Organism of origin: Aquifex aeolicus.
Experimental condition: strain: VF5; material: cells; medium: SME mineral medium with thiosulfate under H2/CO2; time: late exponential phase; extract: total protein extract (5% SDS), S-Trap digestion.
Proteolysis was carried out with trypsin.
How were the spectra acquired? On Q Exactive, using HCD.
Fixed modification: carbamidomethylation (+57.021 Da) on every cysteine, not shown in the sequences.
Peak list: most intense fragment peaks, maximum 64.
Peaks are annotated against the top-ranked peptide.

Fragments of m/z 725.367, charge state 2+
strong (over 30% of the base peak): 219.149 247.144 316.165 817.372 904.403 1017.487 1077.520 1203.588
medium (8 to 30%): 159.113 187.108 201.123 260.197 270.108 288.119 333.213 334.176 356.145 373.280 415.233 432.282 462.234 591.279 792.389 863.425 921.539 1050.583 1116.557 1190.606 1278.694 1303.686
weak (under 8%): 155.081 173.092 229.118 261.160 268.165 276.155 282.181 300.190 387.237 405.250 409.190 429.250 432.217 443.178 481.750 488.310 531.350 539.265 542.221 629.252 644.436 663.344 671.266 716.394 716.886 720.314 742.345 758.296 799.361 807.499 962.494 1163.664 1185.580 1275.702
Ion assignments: 159.113 [int(VS-CO)], 187.108 [int(VS)], 201.123 [int(LS)], 219.149 [a2], 247.144 [b2], 276.155 [y2], 282.181 [int(SVL-H2O)], 300.190 [int(SVL)], 316.165 [b3-H2O], 334.176 [b3], 356.145 [int(PEE)], 409.190 [y6++], 415.233 [b4-H2O], 443.178 [int(SPEE)], 462.234 [y3], 542.221 [int(PEEW)], 591.279 [y4], 671.266 [int(PEEWE)], 720.314 [y5], 799.361 [y6-H2O], 817.372 [y6], 904.403 [y7], 1017.487 [y8], 1116.557 [y9], 1185.580 [y10-H2O], 1203.588 [y10]
ID: FVSVLSPEEWEK - 0.99
Modifications: none | Calculated monoisotopic mass: 1448.7187 Da | Species: Aquifex aeolicus
Looks chimeric with: RYTLEEAVDLLK, 2+, precursor 725.40. Ions: 260.197 [y2], 373.280 [y3], 488.310 [y4], 663.344 [b5], 792.389 [b6], 863.425 [b7], 962.494 [b8], 1077.520 [b9], 1190.606 [b10], 1303.686 [b11]